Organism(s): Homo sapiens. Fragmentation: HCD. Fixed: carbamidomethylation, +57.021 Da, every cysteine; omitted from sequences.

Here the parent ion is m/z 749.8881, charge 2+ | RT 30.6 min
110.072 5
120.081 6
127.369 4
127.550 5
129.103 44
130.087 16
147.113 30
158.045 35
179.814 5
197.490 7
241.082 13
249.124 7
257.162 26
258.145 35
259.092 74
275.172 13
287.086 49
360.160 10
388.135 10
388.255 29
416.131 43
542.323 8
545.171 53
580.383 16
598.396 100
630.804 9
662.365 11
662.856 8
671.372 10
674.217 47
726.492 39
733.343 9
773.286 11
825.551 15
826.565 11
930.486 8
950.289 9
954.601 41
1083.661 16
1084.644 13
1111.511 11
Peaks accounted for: 129.103: y1-H2O; 130.087: y1-NH3; 147.113: y1; 158.045: b1; 257.162: y2-H2O; 258.145: y2-NH3; 259.092: a2; 275.172: y2; 287.086: b2; 388.135: a3; 388.255: y3; 416.131: b3; 542.323: y9++; 545.171: b4; 598.396: y5; 662.365: y11-H2O++; 662.856: y11-NH3++; 671.372: y11++; 674.217: b5; 726.492: y6; 773.286: b6; 825.551: y7; 954.601: y8; 1083.661: y9; 1111.511: b9
What it could be:
- (+42.01)-DEEEEVKPILQK (0.99)
PTMs: acetylation on the N-terminus
Calculated mass: 1497.7563 Da
Protein: Tetratricopeptide repeat protein 5 (TTC5, Q8N0Z6)
Residues: 4-15
Protein's organism: Homo sapiens
Measured neutral mass: 1497.762 Da
Order not shown by the fragments: P8-I9